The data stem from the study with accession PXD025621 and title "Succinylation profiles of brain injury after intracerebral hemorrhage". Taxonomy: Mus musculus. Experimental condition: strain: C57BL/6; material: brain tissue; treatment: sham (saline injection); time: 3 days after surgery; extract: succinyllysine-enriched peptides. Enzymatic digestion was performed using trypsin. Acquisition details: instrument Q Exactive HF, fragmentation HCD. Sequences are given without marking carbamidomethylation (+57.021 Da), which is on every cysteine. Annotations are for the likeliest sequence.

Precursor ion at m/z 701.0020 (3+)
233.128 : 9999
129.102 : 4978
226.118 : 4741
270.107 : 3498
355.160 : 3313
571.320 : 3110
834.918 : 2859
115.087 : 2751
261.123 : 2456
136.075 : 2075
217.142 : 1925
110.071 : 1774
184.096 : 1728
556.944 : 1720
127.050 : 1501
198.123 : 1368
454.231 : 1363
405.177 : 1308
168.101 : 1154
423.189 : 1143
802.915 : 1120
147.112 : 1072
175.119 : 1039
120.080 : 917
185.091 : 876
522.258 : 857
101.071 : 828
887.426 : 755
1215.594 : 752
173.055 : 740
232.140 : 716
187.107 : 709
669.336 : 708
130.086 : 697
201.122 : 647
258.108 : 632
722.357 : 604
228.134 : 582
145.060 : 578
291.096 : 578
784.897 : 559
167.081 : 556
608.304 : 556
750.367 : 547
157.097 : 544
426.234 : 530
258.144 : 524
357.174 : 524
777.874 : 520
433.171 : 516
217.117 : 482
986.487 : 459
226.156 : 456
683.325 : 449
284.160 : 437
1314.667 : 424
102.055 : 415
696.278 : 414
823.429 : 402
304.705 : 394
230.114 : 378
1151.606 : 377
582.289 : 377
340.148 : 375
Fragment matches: [(147.112, "y1 +K"), (423.189, "y3 +M(+15.99)E"), (522.258, "y4 +V"), (750.367, "y5 +K(+100.02)"), (887.426, "y6 +H"), (986.487, "y7 +V"), (1215.594, "y10 +GAT"), (608.304, "y10(2+)"), (1314.667, "y11 +V"), (722.357, "y12(2+) +E"), (834.918, "y14(2+) +PQ"), (173.055, "b2 +GD"), (270.107, "b3 +P"), (433.171, "b4 +Y"), (129.102, "y1-H2O"), (130.086, "y1-NH3"), (258.144, "y2-H2O"), (405.177, "y3-H2O"), (823.429, "y6-CH4SO"), (1151.606, "y10-CH4SO"), (777.874, "y13-NH3(2+)"), (802.915, "y14-CH4SO(2+)"), (145.060, "a2"), (228.134, "int VGA"), (230.114, "int GAT"), (355.160, "int PQE"), (357.174, "int QEV"), (454.231, "int PQEV"), (582.289, "int PQEVGA"), (101.071, "immonium Q"), (102.055, "immonium E"), (110.071, "immonium H"), (136.075, "immonium Y")]
Call: GDPYPQEVGATVHK(+100.02)VM(+15.99)EK [99%]
PTMs: succinylation on K14 and oxidation on M16
Chemical formula: C91H141N23O32S
Precursor error: +0.4 ppm
Intensity explained: 45%